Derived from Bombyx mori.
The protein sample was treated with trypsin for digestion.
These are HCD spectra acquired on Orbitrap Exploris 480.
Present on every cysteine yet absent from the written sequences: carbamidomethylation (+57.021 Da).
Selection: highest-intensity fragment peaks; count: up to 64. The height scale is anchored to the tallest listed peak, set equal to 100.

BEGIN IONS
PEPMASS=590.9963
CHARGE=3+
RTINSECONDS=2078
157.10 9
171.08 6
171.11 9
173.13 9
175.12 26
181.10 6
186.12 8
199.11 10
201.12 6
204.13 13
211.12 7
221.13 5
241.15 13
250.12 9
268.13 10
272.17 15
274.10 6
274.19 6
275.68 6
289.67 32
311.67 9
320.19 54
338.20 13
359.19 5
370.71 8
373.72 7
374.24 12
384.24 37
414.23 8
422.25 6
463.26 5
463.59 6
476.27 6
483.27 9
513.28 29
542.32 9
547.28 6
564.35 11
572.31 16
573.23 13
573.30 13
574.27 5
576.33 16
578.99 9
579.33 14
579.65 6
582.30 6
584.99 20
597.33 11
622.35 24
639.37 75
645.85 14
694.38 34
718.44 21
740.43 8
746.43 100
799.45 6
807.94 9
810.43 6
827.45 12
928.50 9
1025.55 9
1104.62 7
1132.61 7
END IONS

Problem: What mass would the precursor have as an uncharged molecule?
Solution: The value is 1769.967 Da, the product of (m/z − 1.00728) and 3.

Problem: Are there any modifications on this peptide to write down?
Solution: No modification to report.

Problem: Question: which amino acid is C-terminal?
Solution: Residue: arginine (R).

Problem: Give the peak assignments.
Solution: 175.12 y1 +R, 272.17 y2 +P, 542.32 y5 +GGR, 639.37 y6 +P, 320.19 y6 2+, 370.71 y7 2+ +T, 827.45 y8 +S, 414.23 y8 2+, 928.50 y9 +T, 1025.55 y10 +P, 513.28 y10 2+, 645.85 y13 2+ +PPA, 694.38 y14 2+ +P, 157.10 b2 +GV, 384.24 b4 +AR, 241.15 b5 2+ +P, 289.67 b6 2+ +P, 338.20 b7 2+ +P, 746.43 b8 +A, 373.72 b8 2+, 422.25 b9 2+ +P, 1132.61 b12 +TST, 622.35 y6-NH3, 311.67 y6-NH3 2+, 810.43 y8-NH3, 718.44 a8, 1104.62 a12, 584.99 parent-H2O 3+, 171.11 internal VA, 181.10 internal PT-H2O, 199.11 internal PT

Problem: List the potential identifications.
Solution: GVARPPPAPTSTPGGRPR (99%)

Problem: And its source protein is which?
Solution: Protein DEK (A0A8R2DK12), residues 337 to 354; it is shared, with other genes numbering 2.

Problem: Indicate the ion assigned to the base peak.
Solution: m/z 746.43 corresponds to b8, i.e. the first 8 residues (GVARPPPA), charge 1+.

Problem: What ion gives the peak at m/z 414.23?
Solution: The peak at m/z 414.23 is the ion y8 2+, which here means the last 8 residues (STPGGRPR), charge 2+.